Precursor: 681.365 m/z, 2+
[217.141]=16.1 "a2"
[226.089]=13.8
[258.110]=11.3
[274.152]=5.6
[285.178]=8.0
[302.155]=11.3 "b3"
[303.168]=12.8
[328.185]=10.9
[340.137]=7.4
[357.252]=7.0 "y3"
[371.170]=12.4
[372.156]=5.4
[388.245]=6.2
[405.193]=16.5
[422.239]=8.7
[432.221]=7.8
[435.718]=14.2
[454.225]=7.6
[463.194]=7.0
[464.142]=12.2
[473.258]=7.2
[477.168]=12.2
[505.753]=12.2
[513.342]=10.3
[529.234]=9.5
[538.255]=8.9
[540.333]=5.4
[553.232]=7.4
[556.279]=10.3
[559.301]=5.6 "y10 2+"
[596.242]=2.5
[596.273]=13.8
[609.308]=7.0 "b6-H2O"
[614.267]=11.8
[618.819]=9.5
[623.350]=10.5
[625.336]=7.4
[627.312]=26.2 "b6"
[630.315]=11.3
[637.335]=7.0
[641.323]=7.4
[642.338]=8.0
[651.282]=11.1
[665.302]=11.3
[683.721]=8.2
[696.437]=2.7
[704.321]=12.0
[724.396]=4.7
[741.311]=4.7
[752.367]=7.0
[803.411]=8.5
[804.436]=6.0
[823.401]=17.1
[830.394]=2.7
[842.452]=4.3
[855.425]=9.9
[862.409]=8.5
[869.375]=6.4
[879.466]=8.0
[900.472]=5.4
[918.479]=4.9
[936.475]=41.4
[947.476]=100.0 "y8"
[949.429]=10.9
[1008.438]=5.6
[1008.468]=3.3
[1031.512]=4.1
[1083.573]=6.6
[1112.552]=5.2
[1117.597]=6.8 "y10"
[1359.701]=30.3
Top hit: LMGLPDSYQLPK - 90%
Formula: C62H100N14O18S; Share of listed intensity explained: 23%; Backbone bonds with an ion: 5 of 11; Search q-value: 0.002; Protein match: DNA (cytosine-5-)-methyltransferase (CCNA_03741, A0A0H3CFS9); Location: 323-334; Organism: Caulobacter vibrioides; Neutral mass: 1360.715 Da; Order not fixed by the main ion series: L1-M2, P5-D6, S7-Q9, L10-K12

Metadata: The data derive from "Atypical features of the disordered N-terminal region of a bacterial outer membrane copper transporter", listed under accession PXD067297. Sample origin: Caulobacter vibrioides NA1000. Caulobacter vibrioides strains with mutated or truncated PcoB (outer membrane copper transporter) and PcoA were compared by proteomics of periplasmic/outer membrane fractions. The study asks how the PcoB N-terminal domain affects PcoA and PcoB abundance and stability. Recorded for this sample: strain: NA1000; medium: PYE. Protein cleavage by trypsin. Instrument of acquisition: timsTOF Pro.